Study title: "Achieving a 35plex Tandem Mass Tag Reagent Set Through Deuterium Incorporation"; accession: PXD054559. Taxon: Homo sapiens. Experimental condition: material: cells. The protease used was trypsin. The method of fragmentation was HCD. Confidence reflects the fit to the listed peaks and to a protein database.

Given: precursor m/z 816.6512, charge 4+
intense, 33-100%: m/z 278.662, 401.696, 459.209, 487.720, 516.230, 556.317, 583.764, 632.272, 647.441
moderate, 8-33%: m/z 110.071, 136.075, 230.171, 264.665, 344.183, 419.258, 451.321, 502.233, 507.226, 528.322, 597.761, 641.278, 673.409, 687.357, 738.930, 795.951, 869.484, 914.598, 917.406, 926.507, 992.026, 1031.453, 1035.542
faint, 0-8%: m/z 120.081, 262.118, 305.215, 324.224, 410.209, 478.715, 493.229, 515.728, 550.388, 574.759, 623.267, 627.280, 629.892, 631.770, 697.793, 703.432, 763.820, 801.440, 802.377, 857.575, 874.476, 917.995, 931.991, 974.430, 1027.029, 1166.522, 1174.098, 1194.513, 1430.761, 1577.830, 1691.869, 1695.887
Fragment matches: y1 +K[TMTpro] (451.321), y2 +V (550.388), y3 +P (647.441), y3(2+) (324.224), y5 +PL (857.575), y6 +G (914.598), y9(2+) +SSR[Methyl] (629.892), y10(2+) +S (673.409), y11(2+) +M (738.930), y12(2+) +N (795.951), y13(2+) +F (869.484), y14(2+) +N (926.507), y15(2+) +M (992.026), y16(2+) +S (1035.542), y19(2+) +GGY (1174.098), b2 +[TMTpro]-GG (419.258), b3 +H (556.317), b3(2+) (278.662), b4 +M (687.357), b4(2+) (344.183), b5 +D (802.377), b5(2+) (401.696), b6 +D (917.406), b6(2+) (459.209), b7 +G (974.430), b7(2+) (487.720), b8 +G (1031.453), b8(2+) (516.230), b9 +Y (1194.513), b9(2+) (597.761), b10(2+) +S (641.278), b12(2+) +MN (763.820), y14-NH3(2+) (917.995), y16-NH3(2+) (1027.029), b7-H2O(2+) (478.715), b8-H2O(2+) (507.226), b10-H2O(2+) (632.272), b11-H2O(2+) (697.793), a3 (528.322), a9 (1166.522), internal-NF (262.118), Imm-H (110.071), Imm-F (120.081), Imm-Y (136.075), whole tag (305.215)
ID: [TMTpro]-GGHMDDGGYSMNFNMSSSR[Methyl]GPLPVK[TMTpro] [fairly confident]
Modified residues: a TMTpro tag on the N-terminus, methylation on R19 and a TMTpro tag on K25 | Elemental formula: C127[13C]14H221N35[15N]4O43S3 | Error: -1.9 ppm | Explained intensity: 83% | Cleavages seen: 20 of 24